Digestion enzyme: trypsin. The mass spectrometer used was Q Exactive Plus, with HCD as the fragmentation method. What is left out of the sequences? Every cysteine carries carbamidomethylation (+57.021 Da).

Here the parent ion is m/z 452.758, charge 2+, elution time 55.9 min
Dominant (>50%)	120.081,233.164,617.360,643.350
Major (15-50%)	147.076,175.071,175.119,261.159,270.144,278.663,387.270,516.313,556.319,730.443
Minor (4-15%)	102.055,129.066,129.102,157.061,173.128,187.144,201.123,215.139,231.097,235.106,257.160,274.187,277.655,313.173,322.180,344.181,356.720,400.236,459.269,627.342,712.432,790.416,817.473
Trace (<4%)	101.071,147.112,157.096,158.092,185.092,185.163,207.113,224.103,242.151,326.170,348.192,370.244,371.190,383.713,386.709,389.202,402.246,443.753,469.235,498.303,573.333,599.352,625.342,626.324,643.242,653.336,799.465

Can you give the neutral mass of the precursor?
Neutral mass: 903.501 Da; formula: (m/z − 1.00728) × 2.

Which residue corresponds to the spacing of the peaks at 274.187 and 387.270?
Measured gap 113.083 versus residue mass 113.084: a match to leucine or isoleucine (L/I).

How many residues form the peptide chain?
A total of 8 residues.

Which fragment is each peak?
  175.119 y1+ +R
  274.187 y2+ +V
  387.270 y3+ +L
  516.313 y4+ +E
  617.360 y5+ +T
  730.443 y6+ +L
  817.473 y7+ +S
  175.071 b2+ +SS
  389.202 b4+ +LT
  158.092 y1-NH3+
  257.160 y2-NH3+
  370.244 y3-NH3+
  498.303 y4-H2O+
  599.352 y5-H2O+
  712.432 y6-H2O+
  356.720 y6-H2O++
  799.465 y7-H2O+
  400.236 y7-H2O++
  157.061 b2-H2O+
  270.144 b3-H2O+
  371.190 b4-H2O+
  147.076 a2+
  443.753 p-H2O++
  173.128 int SL-CO
  187.144 int LT-CO
  201.123 int SL
  215.139 int LT
  231.097 int TE
  326.170 int LTE-H2O
  344.181 int LTE
  102.055 Imm-E

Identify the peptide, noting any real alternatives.
SSLTELVR - 99%

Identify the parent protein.
Flavodoxin-like domain-containing protein (AXG93_1052s1090, A0A176VWM7), residues 403 to 410; number of other genes with the same peptide: 1.